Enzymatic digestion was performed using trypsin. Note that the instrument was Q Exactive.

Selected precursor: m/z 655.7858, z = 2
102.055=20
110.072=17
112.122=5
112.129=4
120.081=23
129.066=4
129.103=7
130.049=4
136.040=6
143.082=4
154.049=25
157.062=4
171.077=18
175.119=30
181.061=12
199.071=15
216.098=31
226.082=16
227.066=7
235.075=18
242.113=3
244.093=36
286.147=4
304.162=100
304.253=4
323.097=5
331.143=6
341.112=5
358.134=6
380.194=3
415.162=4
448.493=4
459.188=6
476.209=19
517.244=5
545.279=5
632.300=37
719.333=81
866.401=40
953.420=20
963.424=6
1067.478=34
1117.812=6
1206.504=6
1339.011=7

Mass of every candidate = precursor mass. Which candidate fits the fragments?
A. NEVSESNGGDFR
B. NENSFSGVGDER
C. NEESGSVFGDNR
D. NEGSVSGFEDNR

Choice B (NENSFSGVGDER).

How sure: 99%
Assignments: 175.119 (y1) | 304.162 (y2) | 476.209 (y4) | 632.300 (y6) | 719.333 (y7) | 866.401 (y8) | 1067.478 (y10) | 244.093 (b2) | 358.134 (b3) | 459.188 (y4-NH3) | 226.082 (b2-H2O) | 227.066 (b2-NH3) | 341.112 (b3-NH3) | 216.098 (a2) | 102.055 (imm. E) | 120.081 (imm. F)